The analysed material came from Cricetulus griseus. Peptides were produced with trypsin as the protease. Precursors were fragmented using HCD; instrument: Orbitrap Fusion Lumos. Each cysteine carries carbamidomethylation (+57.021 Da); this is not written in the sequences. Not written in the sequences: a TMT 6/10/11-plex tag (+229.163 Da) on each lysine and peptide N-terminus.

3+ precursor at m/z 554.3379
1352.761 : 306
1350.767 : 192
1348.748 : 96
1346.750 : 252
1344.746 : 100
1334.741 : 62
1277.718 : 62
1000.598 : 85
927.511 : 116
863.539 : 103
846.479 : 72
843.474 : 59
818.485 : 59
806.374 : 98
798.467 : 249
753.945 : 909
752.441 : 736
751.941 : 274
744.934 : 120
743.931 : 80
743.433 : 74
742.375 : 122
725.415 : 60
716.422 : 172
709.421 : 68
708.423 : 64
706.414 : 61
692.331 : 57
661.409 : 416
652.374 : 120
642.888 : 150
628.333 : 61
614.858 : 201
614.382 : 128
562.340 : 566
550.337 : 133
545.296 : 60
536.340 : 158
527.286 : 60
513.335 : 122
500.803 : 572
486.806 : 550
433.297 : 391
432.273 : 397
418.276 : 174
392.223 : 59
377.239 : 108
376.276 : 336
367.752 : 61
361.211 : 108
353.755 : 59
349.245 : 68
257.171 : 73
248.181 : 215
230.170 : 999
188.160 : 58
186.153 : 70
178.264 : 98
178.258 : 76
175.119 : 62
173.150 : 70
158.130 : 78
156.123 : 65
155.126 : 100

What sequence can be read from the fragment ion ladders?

For precursor m/z 554.3379 and charge 3+: neutral mass 1659.992 Da.

y series, C-terminal end first, starting from the mass of water plus a proton (19.018):
y1 376.276: +357.258 = K(+229.16)
y2 433.297: +57.021 = G
y3 562.340: +129.043 = E
y4 661.409: +99.069 = V
y5 798.467: +137.058 = H
y6 927.511: +129.044 = E
From the final y ion to the full peptide (MH+): 733.49 = possibly F + K(+229.16), after taking off the terminal +229.16 (order not shown)

Start at 1.007 (a proton) and follow the b series from the N-terminus:
b1 377.239: +376.232 = F with the terminal +229.16
b3 863.539: +486.300 = possibly E + K(+229.16) (order not shown)
b4 1000.598: +137.059 = H

Between the cleavages of b 377.239 and y 927.511, by the precursor mass: 357.26 = K(+229.16)

We match the spectrum to FKEHVEGK, calculated mass 1659.992 Da.

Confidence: high, 99%
Explained peaks: 230.17 is tag ion; 349.25 is a1+; 367.75 is b2++; 376.28 is y1+; 377.24 is b1+; 432.27 is b3++; 433.30 is y2+; 500.80 is b4++; 550.34 is b5++; 562.34 is y3+; 614.86 is b6++; 642.89 is y7++; 661.41 is y4+; 798.47 is y5+; 863.54 is b3+; 927.51 is y6+; 1000.60 is b4+